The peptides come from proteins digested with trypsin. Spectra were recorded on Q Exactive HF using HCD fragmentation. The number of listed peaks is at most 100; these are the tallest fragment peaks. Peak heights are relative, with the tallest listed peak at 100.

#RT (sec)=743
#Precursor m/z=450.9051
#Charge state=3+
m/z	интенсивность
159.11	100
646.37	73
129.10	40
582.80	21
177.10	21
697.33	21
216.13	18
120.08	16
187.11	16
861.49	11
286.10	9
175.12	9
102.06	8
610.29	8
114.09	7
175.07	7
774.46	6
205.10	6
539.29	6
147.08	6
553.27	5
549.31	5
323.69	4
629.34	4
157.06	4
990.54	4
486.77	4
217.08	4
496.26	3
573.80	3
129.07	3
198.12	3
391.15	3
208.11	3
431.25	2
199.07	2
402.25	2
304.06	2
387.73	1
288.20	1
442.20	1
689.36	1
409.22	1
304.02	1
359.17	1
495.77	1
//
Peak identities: 175.12: y1 +R | 288.20: y2 +L | 402.25: y3 +N | 549.31: y4 +F | 646.37: y5 +P | 323.69: y5 2+ | 774.46: y6 +K | 387.73: y6 2+ | 861.49: y7 +S | 431.25: y7 2+ | 990.54: y8 +E | 495.77: y8 2+ | 539.29: y9 2+ +S | 582.80: y10 2+ +S | 187.11: b2 +SV | 629.34: y5-NH3 | 486.77: y8-H2O 2+ | 573.80: y10-H2O 2+ | 159.11: a2 | 147.08: internal-SS-CO | 157.06: internal-SS-H2O | 175.07: internal-SS | 198.12: internal-SK-H2O | 199.07: internal-SE-H2O | 216.13: internal-SK | 217.08: internal-SE | 359.17: internal-PFN | 391.15: internal-SSES | 102.06: Imm-E | 120.08: Imm-F
Matches: {"SVSSESKPFNLR": "99%"}
Mods: none
Chemical formula: C58H95N17O20
Theoretical neutral mass: 1349.6939 Da
Intensity explained: 72%
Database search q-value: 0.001
Neutral mass: 1349.693 Da